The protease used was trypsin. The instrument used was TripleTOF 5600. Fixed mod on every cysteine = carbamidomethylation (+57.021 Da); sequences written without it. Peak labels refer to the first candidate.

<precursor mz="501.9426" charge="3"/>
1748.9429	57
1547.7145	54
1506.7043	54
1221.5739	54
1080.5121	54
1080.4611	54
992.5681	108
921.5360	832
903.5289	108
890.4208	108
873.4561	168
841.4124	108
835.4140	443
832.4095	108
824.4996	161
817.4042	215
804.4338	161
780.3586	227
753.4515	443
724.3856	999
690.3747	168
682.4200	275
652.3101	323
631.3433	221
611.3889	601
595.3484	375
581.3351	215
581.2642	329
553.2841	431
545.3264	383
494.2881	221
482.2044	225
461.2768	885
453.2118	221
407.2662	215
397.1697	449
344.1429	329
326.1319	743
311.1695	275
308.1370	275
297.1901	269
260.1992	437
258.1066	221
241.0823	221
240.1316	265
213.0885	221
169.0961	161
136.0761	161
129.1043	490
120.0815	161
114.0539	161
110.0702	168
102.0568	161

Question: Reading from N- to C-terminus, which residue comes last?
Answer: That is lysine (K).

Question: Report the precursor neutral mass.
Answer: Multiplying (m/z − 1.00728) by 3 gives a neutral mass of 1502.806 Da.

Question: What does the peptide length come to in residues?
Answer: It has 16 residues.

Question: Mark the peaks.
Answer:
y_6	611.39
y_7 +A	682.42
y_8 +A	753.45
y_9 +A	824.50
y_10 +P	921.54
y_10^2	461.28
y_11 +A	992.57
y_12^2 +P	545.33
b_1 +(ac)-A	114.05
b_3 +ET	344.14
y_3-H2O	297.19
b_3-H2O	326.13
b_4-H2O	397.17
internal APA	240.13
internal APAA	311.17

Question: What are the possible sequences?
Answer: (ac)-AETAPAPAAAPAKAPK
Probability correct: 99%
Competing matches: none in contention